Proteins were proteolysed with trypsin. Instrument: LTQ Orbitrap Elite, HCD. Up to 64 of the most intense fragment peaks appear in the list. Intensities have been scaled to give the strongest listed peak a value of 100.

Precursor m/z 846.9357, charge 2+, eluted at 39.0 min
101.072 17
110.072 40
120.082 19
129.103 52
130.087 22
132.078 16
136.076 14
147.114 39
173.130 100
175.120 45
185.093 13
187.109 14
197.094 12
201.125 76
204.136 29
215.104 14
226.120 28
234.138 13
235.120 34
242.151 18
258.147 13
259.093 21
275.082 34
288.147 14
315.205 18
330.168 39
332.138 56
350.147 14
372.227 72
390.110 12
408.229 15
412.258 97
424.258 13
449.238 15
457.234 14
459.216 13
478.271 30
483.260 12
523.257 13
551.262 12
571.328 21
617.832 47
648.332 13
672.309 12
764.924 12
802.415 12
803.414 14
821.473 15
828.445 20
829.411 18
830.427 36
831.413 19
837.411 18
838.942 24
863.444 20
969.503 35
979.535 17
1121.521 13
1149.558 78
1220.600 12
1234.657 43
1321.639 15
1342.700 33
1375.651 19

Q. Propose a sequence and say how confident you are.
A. SIEEPSTQHIAQPQK
Match confidence: confident, 99%

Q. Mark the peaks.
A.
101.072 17 Q immonium
110.072 40 H immonium
120.082 19 unassigned
129.103 52 y(1)-H2O
130.087 22 y(1)-NH3
132.078 16 unassigned
136.076 14 unassigned
147.114 39 y(1)
173.130 100 a(2)
175.120 45 unassigned
185.093 13 unassigned
187.109 14 unassigned
197.094 12 unassigned
201.125 76 b(2)
204.136 29 unassigned
215.104 14 unassigned
226.120 28 unassigned
234.138 13 unassigned
235.120 34 unassigned
242.151 18 unassigned
258.147 13 y(2)-NH3
259.093 21 unassigned
275.082 34 unassigned
288.147 14 unassigned
315.205 18 unassigned
330.168 39 b(3)
332.138 56 unassigned
350.147 14 unassigned
372.227 72 y(3)
390.110 12 unassigned
408.229 15 unassigned
412.258 97 unassigned
424.258 13 unassigned
449.238 15 unassigned
457.234 14 unassigned
459.216 13 b(4)
478.271 30 unassigned
483.260 12 y(4)-NH3
523.257 13 unassigned
551.262 12 int. PSTQH
571.328 21 y(5)
617.832 47 y(11)(2+)
648.332 13 unassigned
672.309 12 unassigned
764.924 12 unassigned
802.415 12 unassigned
803.414 14 y(14)(2+)
821.473 15 y(7)
828.445 20 unassigned
829.411 18 unassigned
830.427 36 unassigned
831.413 19 unassigned
837.411 18 unassigned
838.942 24 unassigned
863.444 20 unassigned
969.503 35 unassigned
979.535 17 unassigned
1121.521 13 unassigned
1149.558 78 unassigned
1220.600 12 unassigned
1234.657 43 y(11)
1321.639 15 b(12)
1342.700 33 unassigned
1375.651 19 unassigned

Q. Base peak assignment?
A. Peak m/z 173.130 -> a(2): the first 2 residues (SI), charge 1+, minus CO.